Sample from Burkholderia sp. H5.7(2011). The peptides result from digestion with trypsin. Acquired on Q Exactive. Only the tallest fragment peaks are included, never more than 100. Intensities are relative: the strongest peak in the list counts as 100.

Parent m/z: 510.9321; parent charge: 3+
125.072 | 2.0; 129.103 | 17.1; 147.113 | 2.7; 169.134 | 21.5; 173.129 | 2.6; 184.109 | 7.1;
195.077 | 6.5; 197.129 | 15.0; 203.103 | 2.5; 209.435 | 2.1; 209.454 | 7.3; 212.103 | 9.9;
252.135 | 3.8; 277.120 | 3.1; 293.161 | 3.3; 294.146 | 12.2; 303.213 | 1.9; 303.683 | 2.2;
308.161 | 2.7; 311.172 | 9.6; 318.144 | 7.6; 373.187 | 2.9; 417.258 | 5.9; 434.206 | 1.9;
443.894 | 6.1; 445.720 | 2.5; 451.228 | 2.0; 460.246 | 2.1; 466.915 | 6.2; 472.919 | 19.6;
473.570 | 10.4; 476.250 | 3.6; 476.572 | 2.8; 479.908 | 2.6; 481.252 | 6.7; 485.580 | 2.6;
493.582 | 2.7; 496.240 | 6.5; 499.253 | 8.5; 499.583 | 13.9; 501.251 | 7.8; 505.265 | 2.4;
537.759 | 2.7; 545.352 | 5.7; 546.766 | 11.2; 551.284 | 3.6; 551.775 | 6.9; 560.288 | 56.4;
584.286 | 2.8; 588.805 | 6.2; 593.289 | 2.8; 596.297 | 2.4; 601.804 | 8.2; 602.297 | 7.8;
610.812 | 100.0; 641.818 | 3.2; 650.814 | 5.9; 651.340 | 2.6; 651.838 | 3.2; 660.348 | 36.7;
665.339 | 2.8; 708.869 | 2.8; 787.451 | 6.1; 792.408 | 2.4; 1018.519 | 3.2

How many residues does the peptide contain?
It has 13 residues.

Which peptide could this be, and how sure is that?
NPVTTGC(pam)NQKNRK
Probability: 0.90

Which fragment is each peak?
129.103 y1-H2O
147.113 y1
169.134 int(PV-CO)
184.109 a2
195.077 b2-NH3
197.129 int(PV)
203.103 int(TT)
212.103 b2
293.161 b3-H2O
294.146 b3-NH3
303.213 y2
311.172 b3
417.258 y3
472.919 y12^3+
481.252 y7^2+
496.240 b5-NH3
501.251 y8-NH3^2+
545.352 y4
551.284 y9-H2O^2+
551.775 y9-NH3^2+
560.288 y9^2+
601.804 y10-H2O^2+
602.297 y10-NH3^2+
610.812 y10^2+
651.340 y11-H2O^2+
651.838 y11-NH3^2+
660.348 y11^2+
708.869 y12^2+
787.451 y6
1018.519 y8